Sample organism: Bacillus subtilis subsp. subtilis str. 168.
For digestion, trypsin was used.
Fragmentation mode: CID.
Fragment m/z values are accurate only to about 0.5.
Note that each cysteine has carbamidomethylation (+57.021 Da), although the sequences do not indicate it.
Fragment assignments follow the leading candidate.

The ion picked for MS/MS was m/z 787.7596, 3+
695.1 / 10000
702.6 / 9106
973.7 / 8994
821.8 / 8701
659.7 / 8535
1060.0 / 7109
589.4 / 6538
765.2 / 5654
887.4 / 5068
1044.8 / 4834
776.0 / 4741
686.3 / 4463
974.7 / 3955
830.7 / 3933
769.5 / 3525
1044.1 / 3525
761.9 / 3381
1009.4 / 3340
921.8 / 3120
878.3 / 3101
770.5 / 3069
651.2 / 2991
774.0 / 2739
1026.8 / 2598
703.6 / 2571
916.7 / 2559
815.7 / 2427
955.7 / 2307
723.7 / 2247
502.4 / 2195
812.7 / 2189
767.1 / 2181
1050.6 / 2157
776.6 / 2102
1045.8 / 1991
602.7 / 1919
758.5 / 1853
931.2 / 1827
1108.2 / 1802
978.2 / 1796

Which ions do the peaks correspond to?
y4 at 502.4, y5 at 589.4, y6 at 702.6, y7 at 815.7, y8 at 916.7, y9 at 973.7, y10 at 1044.8, y19^2 at 1009.4, y20^2 at 1060.0, b7 at 758.5, b11^2 at 602.7, b12^2 at 659.7, b13^2 at 695.1, b14^2 at 723.7, b15^2 at 774.0, b16^2 at 830.7, b17^2 at 887.4, b21^2 at 1108.2, y9-H2O at 955.7, y10-H2O at 1026.8, b19-H2O^2 at 978.2, y6 M+1 at 703.6, y9 M+1 at 974.7, y10 M+1 at 1045.8

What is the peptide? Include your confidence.
NETGSLRSPDFIAGTLLSLLEK
Confidence: secure